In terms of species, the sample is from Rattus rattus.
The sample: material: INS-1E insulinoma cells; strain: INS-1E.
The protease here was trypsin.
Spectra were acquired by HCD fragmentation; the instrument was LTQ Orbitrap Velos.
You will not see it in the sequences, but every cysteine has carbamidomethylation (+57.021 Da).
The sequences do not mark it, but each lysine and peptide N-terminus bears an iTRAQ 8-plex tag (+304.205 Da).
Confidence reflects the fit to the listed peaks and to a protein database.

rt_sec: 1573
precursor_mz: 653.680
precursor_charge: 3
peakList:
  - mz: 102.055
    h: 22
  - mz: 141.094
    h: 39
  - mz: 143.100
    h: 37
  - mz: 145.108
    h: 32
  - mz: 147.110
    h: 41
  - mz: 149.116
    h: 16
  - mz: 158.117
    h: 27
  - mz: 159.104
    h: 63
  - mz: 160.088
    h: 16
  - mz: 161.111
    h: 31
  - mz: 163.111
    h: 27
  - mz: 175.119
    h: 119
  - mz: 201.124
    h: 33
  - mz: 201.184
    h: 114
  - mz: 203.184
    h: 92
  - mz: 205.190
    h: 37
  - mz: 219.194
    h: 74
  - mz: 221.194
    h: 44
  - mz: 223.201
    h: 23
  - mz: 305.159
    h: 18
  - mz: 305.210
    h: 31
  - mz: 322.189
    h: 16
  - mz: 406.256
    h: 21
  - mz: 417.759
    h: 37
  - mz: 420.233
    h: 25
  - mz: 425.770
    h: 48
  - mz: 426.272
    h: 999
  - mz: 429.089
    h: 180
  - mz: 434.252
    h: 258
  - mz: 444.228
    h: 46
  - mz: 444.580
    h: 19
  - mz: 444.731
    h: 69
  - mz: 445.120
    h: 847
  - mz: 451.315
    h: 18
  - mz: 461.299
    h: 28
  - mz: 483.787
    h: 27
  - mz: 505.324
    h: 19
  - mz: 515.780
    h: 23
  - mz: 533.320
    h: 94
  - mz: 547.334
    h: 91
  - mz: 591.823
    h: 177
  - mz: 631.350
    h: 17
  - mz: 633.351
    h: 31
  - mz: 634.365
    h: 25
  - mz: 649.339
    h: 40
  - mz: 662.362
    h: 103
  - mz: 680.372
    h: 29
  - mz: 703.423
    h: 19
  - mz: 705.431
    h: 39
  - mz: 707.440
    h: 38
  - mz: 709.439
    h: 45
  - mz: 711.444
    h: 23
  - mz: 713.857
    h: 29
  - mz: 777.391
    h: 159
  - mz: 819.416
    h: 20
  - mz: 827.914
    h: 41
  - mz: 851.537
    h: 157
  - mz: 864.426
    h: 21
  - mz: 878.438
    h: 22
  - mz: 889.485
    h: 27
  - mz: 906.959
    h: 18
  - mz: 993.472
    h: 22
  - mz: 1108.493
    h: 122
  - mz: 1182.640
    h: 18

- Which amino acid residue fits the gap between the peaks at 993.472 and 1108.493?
  Observed 115.021, residue mass 115.027, matched to aspartate (D).

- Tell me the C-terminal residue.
  Arginine (R).

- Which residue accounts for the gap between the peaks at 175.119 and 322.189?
  Gap of 147.070 observed, consistent with residue mass 147.068 for phenylalanine (F).

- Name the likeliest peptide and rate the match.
  EVEN(+0.98)SEDPKFR
Match confidence: 99%

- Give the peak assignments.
  E immonium = 102.06; y1 = 175.12; y2-NH3 = 305.16; whole tag = 305.21; y2 = 322.19; a1 = 406.26; y4-NH3^2+ = 417.76; y4^2+ = 426.27; b1 = 434.25; y5^2+ = 483.79; a2 = 505.32; b2 = 533.32; y7^2+ = 591.82; a3 = 634.37; y8^2+ = 649.34; b3 = 662.36; y9^2+ = 713.86; b4 = 777.39; b9^2+ = 819.42; y4 = 851.54; b5 = 864.43; b6 = 993.47; b7 = 1108.49; y7 = 1182.64